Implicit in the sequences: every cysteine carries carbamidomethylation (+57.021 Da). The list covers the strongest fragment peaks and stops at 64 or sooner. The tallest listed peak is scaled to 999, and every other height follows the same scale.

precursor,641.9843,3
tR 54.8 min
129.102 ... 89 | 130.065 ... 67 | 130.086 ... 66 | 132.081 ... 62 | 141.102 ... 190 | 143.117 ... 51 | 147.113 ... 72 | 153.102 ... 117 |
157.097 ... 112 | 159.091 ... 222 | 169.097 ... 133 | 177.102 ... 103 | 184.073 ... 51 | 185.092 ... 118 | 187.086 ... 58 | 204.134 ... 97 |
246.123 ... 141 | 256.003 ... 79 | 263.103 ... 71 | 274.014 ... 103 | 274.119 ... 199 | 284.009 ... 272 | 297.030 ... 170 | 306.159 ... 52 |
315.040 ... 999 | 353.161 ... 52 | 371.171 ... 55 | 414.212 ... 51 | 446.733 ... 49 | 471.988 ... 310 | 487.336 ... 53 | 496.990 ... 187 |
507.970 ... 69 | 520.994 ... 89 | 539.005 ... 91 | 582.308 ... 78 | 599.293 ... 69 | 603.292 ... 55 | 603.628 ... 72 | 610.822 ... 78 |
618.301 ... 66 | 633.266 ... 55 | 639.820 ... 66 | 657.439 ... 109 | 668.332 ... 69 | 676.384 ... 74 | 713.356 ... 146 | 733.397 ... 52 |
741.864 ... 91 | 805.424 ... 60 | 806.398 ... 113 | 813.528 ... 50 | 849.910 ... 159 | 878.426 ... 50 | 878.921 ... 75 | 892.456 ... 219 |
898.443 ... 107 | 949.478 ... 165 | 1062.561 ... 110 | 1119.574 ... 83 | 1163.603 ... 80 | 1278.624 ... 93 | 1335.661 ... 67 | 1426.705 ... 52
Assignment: no confident match

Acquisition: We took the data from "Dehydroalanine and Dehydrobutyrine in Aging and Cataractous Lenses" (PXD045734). The biological source of the sample is Homo sapiens. Conditions of this sample: material: lens fiber cells; extract: urea-insoluble fraction; lens region: cortex. Protease used: trypsin. Run on Q Exactive, fragmented with HCD.